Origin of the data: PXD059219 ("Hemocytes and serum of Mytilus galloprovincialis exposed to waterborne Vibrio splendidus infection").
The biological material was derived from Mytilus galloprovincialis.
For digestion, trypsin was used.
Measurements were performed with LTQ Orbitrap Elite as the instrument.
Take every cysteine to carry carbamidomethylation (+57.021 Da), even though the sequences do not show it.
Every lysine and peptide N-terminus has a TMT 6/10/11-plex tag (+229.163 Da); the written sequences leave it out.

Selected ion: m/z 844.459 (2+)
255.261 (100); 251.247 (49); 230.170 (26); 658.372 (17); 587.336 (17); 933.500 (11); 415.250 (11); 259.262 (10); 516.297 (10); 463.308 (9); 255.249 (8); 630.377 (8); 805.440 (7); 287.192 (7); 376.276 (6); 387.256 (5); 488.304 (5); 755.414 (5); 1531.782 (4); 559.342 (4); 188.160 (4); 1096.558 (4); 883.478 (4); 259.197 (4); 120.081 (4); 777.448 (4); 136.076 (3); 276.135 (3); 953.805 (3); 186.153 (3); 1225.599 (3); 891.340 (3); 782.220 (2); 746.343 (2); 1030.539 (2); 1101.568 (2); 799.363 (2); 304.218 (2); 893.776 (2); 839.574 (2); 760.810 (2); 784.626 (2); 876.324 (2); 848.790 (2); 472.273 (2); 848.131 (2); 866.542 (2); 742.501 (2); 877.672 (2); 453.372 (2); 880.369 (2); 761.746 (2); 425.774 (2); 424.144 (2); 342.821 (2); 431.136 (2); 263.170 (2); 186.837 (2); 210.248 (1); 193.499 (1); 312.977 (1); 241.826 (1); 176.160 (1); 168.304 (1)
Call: GQTAAFQYESK - 99%
Monoisotopic mass: 1686.8983 Da; Bonds covered: 10 of 10; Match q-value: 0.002; Source protein: Vitellogenin domain-containing protein (MGAL_10B068583, A0A8B6DJL7); Position in protein: 1556-1566; Protein's organism: Mytilus galloprovincialis; Observed mass: 1686.903 Da
Peaks accounted for:
imm. F: 120.081
imm. Y: 136.076
tag ion: 230.170
a1: 259.197
b1: 287.192
y1: 376.276
a2: 387.256
b2: 415.250
y2: 463.308
a3: 488.304
b3: 516.297
a4: 559.342
b4: 587.336
a5: 630.377
b5: 658.372
y4: 755.414
a6: 777.448
b6: 805.440
y5: 883.478
b7: 933.500
y6: 1030.539
b8: 1096.558
y7: 1101.568
b9: 1225.599